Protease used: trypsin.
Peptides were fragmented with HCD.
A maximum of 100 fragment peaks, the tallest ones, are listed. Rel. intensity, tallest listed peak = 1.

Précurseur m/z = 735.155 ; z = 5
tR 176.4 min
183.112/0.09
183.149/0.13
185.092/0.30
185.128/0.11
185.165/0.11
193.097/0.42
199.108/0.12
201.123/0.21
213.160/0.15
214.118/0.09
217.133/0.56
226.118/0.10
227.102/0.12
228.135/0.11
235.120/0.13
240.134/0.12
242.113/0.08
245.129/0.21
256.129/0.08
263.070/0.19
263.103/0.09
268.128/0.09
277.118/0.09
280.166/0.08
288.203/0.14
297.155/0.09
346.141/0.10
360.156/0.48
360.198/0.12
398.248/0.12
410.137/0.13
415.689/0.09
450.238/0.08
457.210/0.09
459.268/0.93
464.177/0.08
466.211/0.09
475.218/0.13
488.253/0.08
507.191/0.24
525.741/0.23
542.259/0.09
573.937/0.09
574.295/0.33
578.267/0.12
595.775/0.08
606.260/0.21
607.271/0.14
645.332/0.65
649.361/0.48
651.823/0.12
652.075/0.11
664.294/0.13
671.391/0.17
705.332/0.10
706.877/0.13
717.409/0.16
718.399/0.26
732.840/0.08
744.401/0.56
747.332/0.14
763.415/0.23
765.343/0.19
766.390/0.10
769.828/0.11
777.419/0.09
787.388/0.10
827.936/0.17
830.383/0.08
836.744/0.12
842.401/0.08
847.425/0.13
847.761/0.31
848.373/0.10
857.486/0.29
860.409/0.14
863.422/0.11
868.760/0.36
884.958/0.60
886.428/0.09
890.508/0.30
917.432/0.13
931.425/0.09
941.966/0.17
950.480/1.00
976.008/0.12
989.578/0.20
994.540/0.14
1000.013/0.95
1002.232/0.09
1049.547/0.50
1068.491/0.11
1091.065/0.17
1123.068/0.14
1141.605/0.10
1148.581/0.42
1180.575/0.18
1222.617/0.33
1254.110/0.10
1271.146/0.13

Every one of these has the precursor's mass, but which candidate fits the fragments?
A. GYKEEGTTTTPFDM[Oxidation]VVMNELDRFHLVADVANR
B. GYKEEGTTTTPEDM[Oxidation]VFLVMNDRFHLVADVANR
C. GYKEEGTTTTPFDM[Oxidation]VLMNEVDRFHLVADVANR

Answer: A (GYKEEGTTTTPFDM[Oxidation]VVMNELDRFHLVADVANR). Matching b and y ions: 25 for A, 16 for B and 21 for C.

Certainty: 99%
Assigned peaks: {"int. LV-CO": 185.165, "a2": 193.097, "int. TP": 199.108, "int. LV": 213.160, "int. PF-CO": 217.133, "int. PF": 245.129, "int. DM[Oxidation]": 263.070, "int. FD": 263.103, "int. PFD": 360.156, "y3": 360.198, "int. FDM[Oxidation]": 410.137, "y4": 459.268, "b9-H2O 2+": 475.218, "int. PFDM[Oxidation]": 507.191, "b10-H2O 2+": 525.741, "y5": 574.295, "int. PFDM[Oxidation]V": 606.260, "b5": 607.271, "y6": 645.332, "y11 2+": 649.361, "b6": 664.294, "int. PFDM[Oxidation]VV": 705.332, "y12 2+": 706.877, "y7": 744.401, "b7-H2O": 747.332, "y13 2+": 763.415, "b7": 765.343, "y20 3+": 787.388, "y14 2+": 827.936, "b8-H2O": 848.373, "y8": 857.486, "y22 3+": 868.760, "y15 2+": 884.958, "y16-NH3 2+": 941.966, "y16 2+": 950.480, "y9": 994.540, "y17 2+": 1000.013, "y18 2+": 1049.547, "b10": 1068.491, "y19-CH4SO 2+": 1091.065, "y19 2+": 1123.068, "y10": 1141.605, "y20-CH4SO 2+": 1148.581, "y20 2+": 1180.575, "y21 2+": 1254.110}